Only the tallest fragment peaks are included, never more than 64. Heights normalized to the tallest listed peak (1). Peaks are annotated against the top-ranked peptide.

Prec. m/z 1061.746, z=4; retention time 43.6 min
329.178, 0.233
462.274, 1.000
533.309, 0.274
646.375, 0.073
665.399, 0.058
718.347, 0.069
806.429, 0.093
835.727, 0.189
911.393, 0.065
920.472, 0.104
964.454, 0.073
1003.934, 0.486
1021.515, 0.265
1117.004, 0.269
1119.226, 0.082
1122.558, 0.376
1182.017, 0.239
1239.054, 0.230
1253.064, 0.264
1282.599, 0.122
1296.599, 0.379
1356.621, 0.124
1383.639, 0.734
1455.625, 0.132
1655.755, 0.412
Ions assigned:
462.274 y4
533.309 y5 +A
806.429 y7 +C(+57.02)L
920.472 y8 +N
1021.515 y9 +T
1122.558 y10 +T
1296.599 y11 +C(+71.04)
1383.639 y12 +S
1655.755 y15 +SNA
718.347 b7
964.454 b9 +VM(+15.99)
1182.017 b22++
Proposed peptides:
  GADIPTYVM(+15.99)GVNEQDYGHDVANIISNASC(+71.04)TTNC(+57.02)LAPFAK	tentative, 40%

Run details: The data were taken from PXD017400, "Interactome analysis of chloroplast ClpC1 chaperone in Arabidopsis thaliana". The biological source of the sample is Arabidopsis thaliana. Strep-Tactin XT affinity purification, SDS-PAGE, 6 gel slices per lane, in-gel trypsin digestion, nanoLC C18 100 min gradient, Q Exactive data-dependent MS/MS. The digestion used trypsin. The mass spectrometer was Q Exactive.